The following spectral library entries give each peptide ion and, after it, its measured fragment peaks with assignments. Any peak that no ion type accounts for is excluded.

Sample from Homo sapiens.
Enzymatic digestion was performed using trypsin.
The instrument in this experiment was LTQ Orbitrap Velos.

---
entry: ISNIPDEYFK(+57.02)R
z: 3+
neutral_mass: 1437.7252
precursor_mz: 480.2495
Mz: [102.055,112.087,120.081,136.076,158.092,173.129,174.087,175.119,183.114,185.092,201.124,202.082,213.087,245.076,297.156,315.166,342.131,343.208,360.235,391.204,490.277,506.250,507.306,670.368,781.400,799.408,897.407,914.436,994.471,1011.488]
i: [46,27,999,178,84,196,76,477,117,131,110,814,241,26,64,98,148,71,78,25,54,245,199,225,105,368,26,367,48,622]
ion: ["immonium E","immonium R-NH3","immonium F","immonium Y","y1-NH3","a2","internal SN-CO","y1","b2-H2O","internal PD-CO","b2","internal SN","internal PD","internal DE","b3-H2O","b3","internal PDE","y2-NH3","y2","y5-H2O^2+","y3-NH3","y7^2+","y3","y4","y5-H2O","y5","y6-NH3","y6","y7-NH3","y7"]
ID confidence: 90%

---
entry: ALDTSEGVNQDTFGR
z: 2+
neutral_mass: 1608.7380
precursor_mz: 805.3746
Mz: [112.086,120.080,157.133,158.092,171.076,175.119,185.128,189.087,199.071,215.113,217.082,229.118,232.139,243.108,256.093,274.103,300.154,312.155,330.166,358.136,362.181,379.207,401.203,480.256,595.283,706.307,723.340,820.359,837.382,936.451,976.450,993.474,1104.512,1122.512,1209.545,1310.587,1408.604,1425.617]
i: [43,85,815,138,163,417,381,181,212,81,392,131,213,79,36,97,300,88,100,37,38,133,85,705,253,50,206,160,719,177,46,999,86,376,371,179,94,196]
ion: ["immonium R-NH3","immonium F","a2","y1-NH3","internal TS-H2O","y1","b2","internal TS","internal DT-H2O","y2-NH3","internal DT","internal LD","y2","internal NQ","internal SEG-H2O","internal SEG","b3","internal LDT-H2O","internal LDT","internal NQD","y3-NH3","y3","b4","y4","y5","y6-NH3","y6","y7-NH3","y7","y8","y9-NH3","y9","y10-H2O","y10","y11","y12","y13-NH3","y13"]
ID confidence: 99%

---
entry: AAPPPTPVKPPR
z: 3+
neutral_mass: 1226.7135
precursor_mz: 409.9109
Mz: [112.087,115.087,143.081,167.117,169.133,171.113,175.119,181.097,185.115,195.112,197.128,199.107,212.138,240.650,249.162,272.171,296.161,325.224,330.202,347.224,351.210,352.197,369.224,388.741,393.213,397.745,437.269,446.278,480.289,492.283,494.799,497.318,596.385,693.440,794.486,891.540]
i: [61,772,393,185,260,289,534,46,160,255,189,194,59,52,57,157,258,53,132,769,52,160,999,77,302,169,71,230,47,76,994,462,156,708,189,581]
ion: ["immonium R-NH3","a2","b2","internal PP-CO","internal PV-CO","internal PT-CO","y1","internal PT-H2O","y3^2+","internal PP","internal PV","internal PT","a3","y4-NH3^2+","y4^2+","y2","internal PPT","internal PVK","y9^3+","y6^2+","y3-H2O","y3-NH3","y3","y7-H2O^2+","internal PPPT","y7^2+","y8-H2O^2+","y8^2+","y4-NH3","internal PPTPV","y9^2+","y4","y5","y6","y7","y8"]
ID confidence: 99%

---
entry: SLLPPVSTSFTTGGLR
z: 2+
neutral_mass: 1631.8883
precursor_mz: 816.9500
Mz: [120.080,169.133,173.127,175.118,195.112,197.127,201.123,294.179,402.244,604.336,611.828,651.349,660.351,838.443,939.497,1026.517,1125.579,1222.639,1319.694,1320.694]
i: [92,500,331,124,82,102,492,81,82,75,197,87,999,266,118,750,228,565,344,355]
ion: ["immonium F","internal PV-CO","a2","y1","internal PP","internal PV","b2","internal PPV","y4","y6","y12^2+","y13-H2O^2+","y13^2+","y8","y9","y10","y11","y12","y13","y13 isotope"]
ID confidence: 99%